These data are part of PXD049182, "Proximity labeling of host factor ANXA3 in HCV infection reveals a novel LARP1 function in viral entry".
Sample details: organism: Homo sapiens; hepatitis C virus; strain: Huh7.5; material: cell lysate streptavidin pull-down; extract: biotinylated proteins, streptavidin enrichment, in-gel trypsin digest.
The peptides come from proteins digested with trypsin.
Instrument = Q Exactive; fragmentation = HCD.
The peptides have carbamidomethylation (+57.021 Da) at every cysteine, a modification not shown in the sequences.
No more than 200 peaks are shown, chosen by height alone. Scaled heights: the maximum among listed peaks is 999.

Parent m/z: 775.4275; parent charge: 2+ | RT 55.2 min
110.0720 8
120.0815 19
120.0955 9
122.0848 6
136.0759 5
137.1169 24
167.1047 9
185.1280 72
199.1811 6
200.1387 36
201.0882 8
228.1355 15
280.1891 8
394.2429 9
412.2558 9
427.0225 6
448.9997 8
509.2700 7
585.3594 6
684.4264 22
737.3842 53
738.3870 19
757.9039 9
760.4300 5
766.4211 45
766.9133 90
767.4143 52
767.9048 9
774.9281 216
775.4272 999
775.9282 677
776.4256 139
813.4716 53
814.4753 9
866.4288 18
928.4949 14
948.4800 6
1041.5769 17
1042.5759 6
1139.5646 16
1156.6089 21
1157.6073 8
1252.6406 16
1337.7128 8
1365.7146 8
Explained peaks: 185.1280 = y1, 200.1387 = a2, 228.1355 = b2, 394.2429 = b3, 509.2700 = b4, 585.3594 = y5, 684.4264 = y6, 737.3842 = b6, 738.3870 = b6 13C, 766.4211 = precursor-18^2, 766.9133 = precursor-17^2, 767.4143 = precursor-17^2 13C, 775.4272 = precursor^2, 775.9282 = precursor^2 13C, 776.4256 = precursor^2 13C2, 813.4716 = y7, 814.4753 = y7 13C, 866.4288 = b7, 928.4949 = y8, 948.4800 = b8-17, 1041.5769 = y9, 1042.5759 = y9 13C, 1139.5646 = b10, 1156.6089 = y10, 1157.6073 = y10 13C, 1252.6406 = b11, 1365.7146 = b12
Sequence: NLR[+10.0083]DIDEVSSLLR[+10.0083] (near certain, 99%)
Modified residues: a heavy SILAC label on R3 and a heavy SILAC label on R13
Molecular formula: C52[13C]12H112N12[15N]8O23
Calculated monoisotopic mass: 1548.8375 Da
Precursor error: +1.9 ppm
Explained intensity: 87%
Cleavages seen: 10 of 12
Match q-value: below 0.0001
Source protein: T-complex protein 1 subunit theta (CCT8, P50990)
Location: 153-165
Precursor neutral mass: 1548.840 Da
Order not fixed by the main ion series: N1-L2